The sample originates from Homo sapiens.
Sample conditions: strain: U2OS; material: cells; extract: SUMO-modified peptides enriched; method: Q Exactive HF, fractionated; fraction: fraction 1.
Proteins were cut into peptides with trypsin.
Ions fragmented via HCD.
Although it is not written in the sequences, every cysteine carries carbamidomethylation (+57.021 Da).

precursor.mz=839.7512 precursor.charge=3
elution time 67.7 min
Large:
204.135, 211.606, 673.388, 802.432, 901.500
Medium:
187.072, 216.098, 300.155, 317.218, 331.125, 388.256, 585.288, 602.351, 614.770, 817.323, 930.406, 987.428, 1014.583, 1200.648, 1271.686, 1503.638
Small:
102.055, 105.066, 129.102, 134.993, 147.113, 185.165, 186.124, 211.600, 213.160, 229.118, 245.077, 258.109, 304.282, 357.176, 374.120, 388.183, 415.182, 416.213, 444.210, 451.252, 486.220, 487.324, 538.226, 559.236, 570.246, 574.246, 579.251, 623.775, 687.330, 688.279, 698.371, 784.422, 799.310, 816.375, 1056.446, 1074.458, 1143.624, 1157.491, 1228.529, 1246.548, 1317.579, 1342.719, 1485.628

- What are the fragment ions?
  [(147.11, "y1"), (204.14, "y2"), (317.22, "y3"), (388.26, "y4"), (487.32, "y5"), (602.35, "y6"), (673.39, "y7"), (802.43, "y8"), (901.50, "y9"), (451.25, "y9++"), (1014.58, "y10"), (1143.62, "y11"), (1200.65, "y12"), (1271.69, "y13"), (1342.72, "y14"), (216.10, "b2"), (331.13, "b3"), (444.21, "b4"), (559.24, "b5"), (688.28, "b6"), (817.32, "b7"), (930.41, "b8"), (987.43, "b9"), (1074.46, "b10"), (1246.55, "b12"), (1317.58, "b13"), (1503.64, "b15"), (129.10, "y1-H2O"), (186.12, "y2-H2O"), (784.42, "y8-H2O"), (799.31, "b7-H2O"), (1056.45, "b10-H2O"), (1157.49, "b11-H2O"), (1228.53, "b12-H2O"), (1485.63, "b15-H2O"), (416.21, "a4"), (185.17, "internal IV-CO"), (187.07, "internal GE"), (213.16, "internal IV"), (229.12, "internal DL"), (245.08, "internal DE"), (258.11, "internal AGE"), (300.16, "internal ELG"), (357.18, "internal QDL"), (374.12, "internal DEE"), (415.18, "internal VEAD"), (102.06, "immonium E")]

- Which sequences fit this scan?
  SQDLDEELGSTAAGEIVEADVAIGK, 99%

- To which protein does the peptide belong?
  Bromodomain-containing protein 8 (BRD8, Q9H0E9), residues 541 to 565.